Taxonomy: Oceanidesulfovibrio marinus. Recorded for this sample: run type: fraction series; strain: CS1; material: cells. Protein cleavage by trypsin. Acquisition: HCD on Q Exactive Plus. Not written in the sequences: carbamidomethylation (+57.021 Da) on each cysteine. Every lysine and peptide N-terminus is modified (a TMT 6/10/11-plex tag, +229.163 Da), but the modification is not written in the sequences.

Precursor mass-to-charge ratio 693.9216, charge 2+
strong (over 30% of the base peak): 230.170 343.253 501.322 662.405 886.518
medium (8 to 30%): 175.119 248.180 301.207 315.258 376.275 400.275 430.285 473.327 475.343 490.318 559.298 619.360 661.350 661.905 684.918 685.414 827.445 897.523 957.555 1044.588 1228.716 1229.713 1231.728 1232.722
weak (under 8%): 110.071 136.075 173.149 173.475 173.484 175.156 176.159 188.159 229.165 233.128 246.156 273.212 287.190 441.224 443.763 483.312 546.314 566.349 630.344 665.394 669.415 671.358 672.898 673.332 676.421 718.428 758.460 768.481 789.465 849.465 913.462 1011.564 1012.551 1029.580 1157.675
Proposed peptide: LSAPAVENK - 99%
Modified residues: only the fixed ones | Molecular formula: C56[13C]8H109N13[15N]2O18 | Error: +0.2 ppm | Protein match: UPF0235 protein DQK91_12035 (DQK91_12035, A0A6P1ZIK4) | Taxon: Oceanidesulfovibrio marinus | Neutral mass: 1385.829 Da | Order not fixed by the main ion series: none
Interpreted peaks:
230.170 tag ion
501.322 b3
886.518 y6
343.253 b1
430.285 b2
1044.588 y8
376.275 y1
490.318 y2
315.258 a1
685.414 prec-H2O 2+ 13C
619.360 y3
473.327 a3
684.918 prec-H2O 2+
957.555 y7
897.523 b7
768.481 b6
718.428 y4
669.415 b5
483.312 b3-H2O
443.763 y6 2+
789.465 y5
1011.564 b8